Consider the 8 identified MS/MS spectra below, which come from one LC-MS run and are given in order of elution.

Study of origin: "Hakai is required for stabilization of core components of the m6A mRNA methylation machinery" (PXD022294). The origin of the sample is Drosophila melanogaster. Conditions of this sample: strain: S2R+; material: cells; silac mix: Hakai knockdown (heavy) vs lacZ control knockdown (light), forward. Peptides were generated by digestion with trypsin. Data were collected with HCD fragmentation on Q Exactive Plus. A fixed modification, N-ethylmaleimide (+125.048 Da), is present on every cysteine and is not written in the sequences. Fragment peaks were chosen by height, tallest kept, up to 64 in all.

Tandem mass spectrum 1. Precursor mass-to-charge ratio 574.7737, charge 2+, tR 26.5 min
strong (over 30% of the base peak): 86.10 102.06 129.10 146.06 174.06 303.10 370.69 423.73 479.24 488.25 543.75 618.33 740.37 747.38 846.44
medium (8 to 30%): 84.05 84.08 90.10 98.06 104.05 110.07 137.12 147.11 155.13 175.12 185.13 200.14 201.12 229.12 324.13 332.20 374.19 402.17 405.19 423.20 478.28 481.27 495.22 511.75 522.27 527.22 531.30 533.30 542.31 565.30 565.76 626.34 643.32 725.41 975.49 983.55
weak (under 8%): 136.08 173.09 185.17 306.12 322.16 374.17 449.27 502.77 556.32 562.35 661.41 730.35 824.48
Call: (ac)-MEVESNNKR
Certainty: 99%
Elemental formula: C45H77N15O18S
Bond coverage: 6 of 8
Fragment matches: imm(E-H2O) at 84.05, imm(K-NH3) at 84.08, imm(E) at 102.06, imm(M) at 104.05, a1 at 146.06, b1 at 174.06, y1 at 175.12, b2 at 303.10, a3 at 374.17, y6^2 at 374.19, b3 at 402.17, y7^2 at 423.73, y8-H2O^2 at 479.24, y8^2 at 488.25, y4 at 531.30, y5 at 618.33, y6-NH3 at 730.35, y6 at 747.38, y7 at 846.44, y8 at 975.49

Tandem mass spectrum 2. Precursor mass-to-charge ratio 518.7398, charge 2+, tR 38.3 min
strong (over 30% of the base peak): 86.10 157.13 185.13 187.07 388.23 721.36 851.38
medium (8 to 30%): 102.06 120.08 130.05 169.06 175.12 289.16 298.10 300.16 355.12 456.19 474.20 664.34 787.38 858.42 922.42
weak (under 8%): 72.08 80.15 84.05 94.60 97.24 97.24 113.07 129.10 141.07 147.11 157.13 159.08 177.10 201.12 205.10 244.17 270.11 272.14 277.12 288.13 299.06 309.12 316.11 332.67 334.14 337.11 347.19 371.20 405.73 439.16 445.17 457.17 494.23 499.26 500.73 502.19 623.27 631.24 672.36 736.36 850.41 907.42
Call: EGEGFEVNR
Certainty: 99%
Elemental formula: C43H65N13O17
Bond coverage: 7 of 8
Fragment matches: imm(V) at 72.08, imm(E-H2O) at 84.05, a1 at 102.06, imm(F) at 120.08, a2 at 159.08, b2-H2O at 169.06, y1 at 175.12, int(GF-CO) at 177.10, b2 at 187.07, int(GF) at 205.10, y2-NH3 at 272.14, int(FE) at 277.12, y2 at 289.16, b3-H2O at 298.10, b3 at 316.11, y5^2 at 332.67, int(EGF) at 334.14, b4-H2O at 355.12, y3-NH3 at 371.20, y3 at 388.23, y4-H2O at 499.26, b5-H2O at 502.19, b6-H2O at 631.24, y5 at 664.34, y6 at 721.36, y7 at 850.41, y8 at 907.42
Likely interfering peptide: IADLEM(ox)AEK, 2+, precursor 518.26. Ions: y1 at 147.11, b2 at 185.13, b3 at 300.16, y3 at 347.19, y4 at 494.23, y5 at 623.27, y6 at 736.36, y7 at 851.38, y8 at 922.42

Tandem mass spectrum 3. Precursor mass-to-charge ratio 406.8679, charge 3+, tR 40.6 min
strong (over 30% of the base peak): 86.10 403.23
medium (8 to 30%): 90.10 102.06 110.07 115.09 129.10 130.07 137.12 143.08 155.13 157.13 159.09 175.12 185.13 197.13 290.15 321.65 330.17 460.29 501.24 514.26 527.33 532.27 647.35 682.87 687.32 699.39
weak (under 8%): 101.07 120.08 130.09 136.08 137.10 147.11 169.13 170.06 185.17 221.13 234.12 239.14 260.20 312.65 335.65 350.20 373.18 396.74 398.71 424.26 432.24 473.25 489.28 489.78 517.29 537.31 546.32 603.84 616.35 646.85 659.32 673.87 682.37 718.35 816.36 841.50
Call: TRDQWEIDR
Certainty: 99%
Elemental formula: C51H79N17O18
Bond coverage: 6 of 8
Fragment matches: imm(L/I) at 86.10, imm(Q) at 101.07, imm(E) at 102.06, imm(W) at 159.09, y1 at 175.12, y2 at 290.15, b5-NH3^2 at 335.65, b3 at 373.18, y3 at 403.23, a4 at 473.25, b4 at 501.24, y4-H2O at 514.26, y4 at 532.27, a5 at 659.32, b5 at 687.32, y5 at 718.35, b6 at 816.36

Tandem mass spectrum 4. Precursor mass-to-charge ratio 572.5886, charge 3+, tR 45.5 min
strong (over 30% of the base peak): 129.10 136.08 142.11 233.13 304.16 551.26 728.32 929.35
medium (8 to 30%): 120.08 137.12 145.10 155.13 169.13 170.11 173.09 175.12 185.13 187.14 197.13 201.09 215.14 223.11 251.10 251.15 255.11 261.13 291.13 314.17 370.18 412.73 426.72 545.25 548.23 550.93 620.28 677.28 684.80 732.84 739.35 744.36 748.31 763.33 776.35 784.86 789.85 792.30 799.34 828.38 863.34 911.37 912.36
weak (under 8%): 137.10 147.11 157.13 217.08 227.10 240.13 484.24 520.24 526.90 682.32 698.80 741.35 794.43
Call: M(ox)LSEAEKYAEEDER
Certainty: 99%
Elemental formula: C70H110N18O30S
Bond coverage: 10 of 13
Fragment matches: imm(Y) at 136.08, int(EA-CO) at 173.09, y1 at 175.12, b2-CH4SO at 197.13, int(EA) at 201.09, int(SE) at 217.08, a2 at 233.13, b2 at 261.13, y2 at 304.16, b9^2 at 520.24, precursor-CH4SO^3 at 551.26, y10^2 at 620.28, b6 at 677.28, y11^2 at 684.80, y12^2 at 728.32, y6 at 748.31, y13^2 at 784.86, y7 at 911.37

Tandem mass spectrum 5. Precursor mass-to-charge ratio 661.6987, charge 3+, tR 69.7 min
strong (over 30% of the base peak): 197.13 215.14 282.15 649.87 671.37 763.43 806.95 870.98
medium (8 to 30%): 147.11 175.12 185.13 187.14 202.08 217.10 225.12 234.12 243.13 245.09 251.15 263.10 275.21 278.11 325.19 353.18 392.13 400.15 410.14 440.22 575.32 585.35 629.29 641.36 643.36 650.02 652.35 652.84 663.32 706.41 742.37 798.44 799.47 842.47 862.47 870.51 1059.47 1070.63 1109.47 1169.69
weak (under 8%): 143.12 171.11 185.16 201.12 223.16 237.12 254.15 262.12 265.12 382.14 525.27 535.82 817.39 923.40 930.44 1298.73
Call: EIGASNIEVSLAKPPSDKK
Certainty: 99%
Elemental formula: C86H147N23O30
Bond coverage: 13 of 18
Fragment matches: int(IG-CO) at 143.12, y1 at 147.11, int(IG) at 171.11, int(LA) at 185.13, int(SL) at 201.12, int(SN) at 202.08, a2 at 215.14, b2-H2O at 225.12, b2 at 243.13, y2 at 275.21, b3-H2O at 282.15, b4-H2O at 353.18, b5-H2O at 440.22, int(PPSDK) at 525.27, y10^2 at 535.82, y11^2 at 585.35, y12-NH3^2 at 641.36, y12^2 at 649.87, y6 at 671.37, y13^2 at 706.41, y14^2 at 763.43, y15-NH3^2 at 798.44, y7 at 799.47, y15^2 at 806.95, y16^2 at 842.47, y17-NH3^2 at 862.47, y8 at 870.51, y17^2 at 870.98, y10 at 1070.63, y11 at 1169.69, y12 at 1298.73

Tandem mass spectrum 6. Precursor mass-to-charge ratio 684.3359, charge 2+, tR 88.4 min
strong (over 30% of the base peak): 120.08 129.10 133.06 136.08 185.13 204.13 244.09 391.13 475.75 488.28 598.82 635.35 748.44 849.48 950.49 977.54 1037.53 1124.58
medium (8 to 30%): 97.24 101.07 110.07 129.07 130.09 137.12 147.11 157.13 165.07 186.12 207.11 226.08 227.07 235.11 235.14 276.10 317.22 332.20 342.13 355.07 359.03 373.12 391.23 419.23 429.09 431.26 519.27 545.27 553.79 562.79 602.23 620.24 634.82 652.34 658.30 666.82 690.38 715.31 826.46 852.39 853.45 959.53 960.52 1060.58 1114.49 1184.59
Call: DQM(ox)QTLFGNIGK
Certainty: 99%
Elemental formula: C58H94N16O20S
Bond coverage: 10 of 11
Fragment matches: imm(Q) at 101.07, imm(F) at 120.08, y1-H2O at 129.10, y1-NH3 at 130.09, y1 at 147.11, y2-H2O at 186.12, y2 at 204.13, b2-H2O at 226.08, b2-NH3 at 227.07, b2 at 244.09, int(QM(ox)) at 276.10, y3 at 317.22, b3-H2O at 373.12, b3 at 391.13, y4 at 431.26, y5 at 488.28, y10-H2O^2 at 553.79, y10^2 at 562.79, b5-H2O at 602.23, b5 at 620.24, y6 at 635.35, precursor-CH4SO^2 at 652.34, b6-H2O at 715.31, y7 at 748.44, y8 at 849.48, y9-H2O at 959.53, y9-NH3 at 960.52, y9 at 977.54, y10-CH4SO at 1060.58, y10 at 1124.58
Likely interfering peptide: IAFSPYGNITSAK, 2+, precursor 684.86. Ions: b2 at 185.13, b3 at 332.20, b4 at 419.23, y7 at 690.38, y9 at 950.49, y10 at 1037.53, y11 at 1184.59

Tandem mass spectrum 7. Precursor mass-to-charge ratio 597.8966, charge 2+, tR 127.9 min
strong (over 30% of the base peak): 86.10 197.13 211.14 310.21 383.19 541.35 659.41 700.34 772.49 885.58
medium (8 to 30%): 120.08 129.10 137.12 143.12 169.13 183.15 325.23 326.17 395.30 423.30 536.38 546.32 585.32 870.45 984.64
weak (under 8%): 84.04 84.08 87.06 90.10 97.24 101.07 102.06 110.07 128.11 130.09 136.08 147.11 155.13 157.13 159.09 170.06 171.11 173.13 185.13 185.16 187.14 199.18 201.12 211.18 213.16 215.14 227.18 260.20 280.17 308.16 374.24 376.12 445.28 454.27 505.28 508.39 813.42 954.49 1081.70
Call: LPVILITANLK
Certainty: 99%
Elemental formula: C57H103N13O14
Bond coverage: 10 of 10
Fragment matches: imm(K-NH3) at 84.08, imm(L/I) at 86.10, imm(N) at 87.06, y1-H2O at 129.10, y1-NH3 at 130.09, y1 at 147.11, int(PV-CO) at 169.13, a2 at 183.15, int(VI-CO) at 185.16, int(IT-CO) at 187.14, int(PV) at 197.13, int(IL-CO) at 199.18, b2 at 211.14, int(VI) at 213.16, int(IT) at 215.14, int(IL) at 227.18, y2 at 260.20, b3 at 310.21, y3 at 374.24, a4 at 395.30, b4 at 423.30, y4 at 445.28, a5 at 508.39, b5 at 536.38, y10^2 at 541.35, y5 at 546.32, y6 at 659.41, y7 at 772.49, y8 at 885.58, y9 at 984.64, y10 at 1081.70

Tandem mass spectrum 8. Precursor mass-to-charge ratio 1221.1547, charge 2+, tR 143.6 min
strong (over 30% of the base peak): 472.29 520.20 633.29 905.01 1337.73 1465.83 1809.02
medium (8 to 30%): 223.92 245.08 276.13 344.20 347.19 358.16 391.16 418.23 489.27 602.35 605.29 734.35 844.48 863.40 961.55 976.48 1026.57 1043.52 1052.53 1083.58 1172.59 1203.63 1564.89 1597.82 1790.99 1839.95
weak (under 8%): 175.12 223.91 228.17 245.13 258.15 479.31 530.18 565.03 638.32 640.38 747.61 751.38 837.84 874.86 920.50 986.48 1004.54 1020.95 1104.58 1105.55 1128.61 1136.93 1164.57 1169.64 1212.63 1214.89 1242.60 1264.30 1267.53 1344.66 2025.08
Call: FQDEIPFVKPAPIDLELAAAEK
Certainty: 99%
Elemental formula: C114H177N25O34
Bond coverage: 14 of 21
Fragment matches: int(VK) at 228.17, int(DE) at 245.08, int(PF) at 245.13, y2-H2O at 258.15, b2 at 276.13, int(PFV) at 344.20, y3 at 347.19, int(DEI) at 358.16, b3 at 391.16, y4 at 418.23, int(PFVK) at 472.29, y5 at 489.27, b4 at 520.20, y6 at 602.35, a5 at 605.29, b5 at 633.29, int(PFVKPA) at 640.38, y8 at 844.48, y17^2 at 905.01, y18^2 at 961.55, b8 at 976.48, b20^2 at 1083.58, b9 at 1104.58, y11 at 1169.64, y13 at 1337.73, y14 at 1465.83, y15 at 1564.89, b14 at 1597.82, y17-H2O at 1790.99, y17 at 1809.02, b16 at 1839.95